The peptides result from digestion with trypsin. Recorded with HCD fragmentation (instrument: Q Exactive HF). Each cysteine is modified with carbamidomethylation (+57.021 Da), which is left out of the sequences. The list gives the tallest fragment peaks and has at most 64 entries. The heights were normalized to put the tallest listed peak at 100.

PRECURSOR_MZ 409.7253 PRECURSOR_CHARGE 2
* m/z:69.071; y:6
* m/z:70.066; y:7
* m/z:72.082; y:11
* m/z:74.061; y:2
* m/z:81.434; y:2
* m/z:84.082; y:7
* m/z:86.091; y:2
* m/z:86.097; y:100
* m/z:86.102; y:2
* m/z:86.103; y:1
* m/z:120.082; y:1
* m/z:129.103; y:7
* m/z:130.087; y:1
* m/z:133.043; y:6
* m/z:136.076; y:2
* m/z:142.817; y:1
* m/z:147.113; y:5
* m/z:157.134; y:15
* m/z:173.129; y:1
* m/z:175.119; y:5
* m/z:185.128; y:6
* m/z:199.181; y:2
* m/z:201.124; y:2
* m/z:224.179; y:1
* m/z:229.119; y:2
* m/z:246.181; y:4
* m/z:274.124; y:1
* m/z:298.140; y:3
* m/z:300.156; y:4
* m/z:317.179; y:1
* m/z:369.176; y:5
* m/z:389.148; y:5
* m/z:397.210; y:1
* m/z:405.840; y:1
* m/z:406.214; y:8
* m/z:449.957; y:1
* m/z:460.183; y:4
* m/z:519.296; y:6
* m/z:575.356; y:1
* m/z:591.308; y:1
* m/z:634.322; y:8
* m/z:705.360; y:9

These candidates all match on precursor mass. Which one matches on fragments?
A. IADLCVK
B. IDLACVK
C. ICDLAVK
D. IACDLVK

A, i.e. IADLCVK. Matched b and y ions per candidate: 8 for A, 5 for B, 5 for C and 6 for D.

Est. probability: 99%
Explained peaks:
  72.082 Imm-V
  84.082 Imm-K-NH3
  86.097 Imm-L/I
  129.103 y1-H2O
  130.087 y1-NH3
  133.043 Imm-C(cam)
  147.113 y1
  157.134 a2
  185.128 b2
  201.124 internal DL-CO
  229.119 internal DL
  246.181 y2
  274.124 internal LC
  300.156 b3
  389.148 internal DLC
  406.214 y3
  460.183 internal ADLC
  519.296 y4
  634.322 y5
  705.360 y6